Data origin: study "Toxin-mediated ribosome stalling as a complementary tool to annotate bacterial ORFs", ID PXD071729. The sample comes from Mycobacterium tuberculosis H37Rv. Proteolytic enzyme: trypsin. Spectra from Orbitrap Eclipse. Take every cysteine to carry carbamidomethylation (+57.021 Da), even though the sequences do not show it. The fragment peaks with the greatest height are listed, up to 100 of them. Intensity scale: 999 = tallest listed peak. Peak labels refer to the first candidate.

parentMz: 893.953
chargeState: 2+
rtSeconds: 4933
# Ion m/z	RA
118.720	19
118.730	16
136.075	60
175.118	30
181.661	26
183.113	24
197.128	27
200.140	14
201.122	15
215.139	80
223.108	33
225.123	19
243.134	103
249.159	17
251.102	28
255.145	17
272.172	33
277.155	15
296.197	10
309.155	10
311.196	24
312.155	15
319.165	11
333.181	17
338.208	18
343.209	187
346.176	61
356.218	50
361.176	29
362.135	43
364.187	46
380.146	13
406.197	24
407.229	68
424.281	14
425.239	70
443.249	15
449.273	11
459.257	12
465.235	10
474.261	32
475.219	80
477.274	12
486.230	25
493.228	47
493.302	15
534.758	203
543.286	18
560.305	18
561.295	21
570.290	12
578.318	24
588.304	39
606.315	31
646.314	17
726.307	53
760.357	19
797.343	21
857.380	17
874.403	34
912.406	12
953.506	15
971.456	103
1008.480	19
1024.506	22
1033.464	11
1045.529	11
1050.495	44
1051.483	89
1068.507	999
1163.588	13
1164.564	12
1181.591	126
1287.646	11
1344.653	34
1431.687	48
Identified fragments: y1 +R 175.12; y2 +P 272.17; y3 +A 343.21; y6 +STD 646.31; y7 +N 760.36; y8 +N 874.40; y9 +P 971.46; y9^2 486.23; y10 +P 1068.51; y10^2 534.76; y11 +L 1181.59; y12 +Y 1344.65; y13 +S 1431.69; b2 +EL 243.13; b3 +L 356.22; b4 +S 443.25; b5 +Y 606.32; y2-17 255.15; y8-17 857.38; y10-18 1050.50; y10-17 1051.48; y11-18 1163.59; y11-17 1164.56; b2-18 225.12; b3-18 338.21; b4-18 425.24; b5-18 588.30; a2 215.14; a5 578.32; int(LS-18) 183.11; int(LS) 201.12; int(SY-28) 223.11; int(YL-28) 249.16; int(SY) 251.10; int(YL) 277.16; int(PPN) 309.16; int(LSY-18) 346.18; int(LSY) 364.19; int(LLSY) 477.27; Imm-Y 136.08
Proposed sequence: ELLSYLPPNNSTDAPR
Estimated probability: 99%
Modifications: none
Chemical formula: C78H123N21O27
Theoretical neutral mass: 1785.8897 Da
Share of listed intensity explained: 78%
Protein match: Biotin-dependent acetyl-/propionyl-coenzyme A carboxylase beta5 subunit (accD5, P9WQH7)
Protein's organism: Mycobacterium tuberculosis